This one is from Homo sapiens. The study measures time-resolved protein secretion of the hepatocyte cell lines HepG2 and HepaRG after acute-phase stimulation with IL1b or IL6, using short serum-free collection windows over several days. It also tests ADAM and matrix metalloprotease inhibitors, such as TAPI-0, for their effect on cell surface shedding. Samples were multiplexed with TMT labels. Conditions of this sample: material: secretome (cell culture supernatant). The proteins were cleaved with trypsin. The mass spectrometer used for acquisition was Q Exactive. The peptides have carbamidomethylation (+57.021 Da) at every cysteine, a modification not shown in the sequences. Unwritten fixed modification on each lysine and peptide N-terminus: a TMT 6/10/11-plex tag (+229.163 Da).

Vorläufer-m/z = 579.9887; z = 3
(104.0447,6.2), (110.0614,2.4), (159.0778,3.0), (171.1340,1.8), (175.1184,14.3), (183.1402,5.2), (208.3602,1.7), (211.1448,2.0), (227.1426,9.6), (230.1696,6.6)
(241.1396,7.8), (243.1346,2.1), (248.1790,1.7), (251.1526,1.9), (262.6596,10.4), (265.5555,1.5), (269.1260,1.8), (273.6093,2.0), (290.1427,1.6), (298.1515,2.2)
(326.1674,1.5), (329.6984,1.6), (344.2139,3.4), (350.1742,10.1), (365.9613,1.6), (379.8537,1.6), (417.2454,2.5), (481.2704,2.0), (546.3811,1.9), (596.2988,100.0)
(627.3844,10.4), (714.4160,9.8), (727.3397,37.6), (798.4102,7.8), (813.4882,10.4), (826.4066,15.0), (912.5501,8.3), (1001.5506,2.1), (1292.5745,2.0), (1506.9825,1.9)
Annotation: 175.1184 = y1; 417.2454 = y3; 627.3844 = y5; 714.4160 = y6; 813.4882 = y7; 912.5501 = y8; 344.2139 = b1; 481.2704 = b2; 241.1396 = b2^2+; 596.2988 = b3; 727.3397 = b4; 826.4066 = b5; 290.1427 = b3-NH3^2+; 798.4102 = a5; 211.1448 = internal PI; 243.1346 = internal LE; 230.1696 = intact tag
Best match: NHDMVVVSPILER
Estimated confidence: secure
Elemental formula: C73[13C]4H129N20[15N]O22S | Calculated monoisotopic mass: 1736.9446 Da | Precursor mass error: -0.2 ppm | Matched intensity: 76% | Bond coverage: 10 of 12 | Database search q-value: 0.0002 | Organism: Homo sapiens | Stretches of unproven order: P9-I10, L11-E12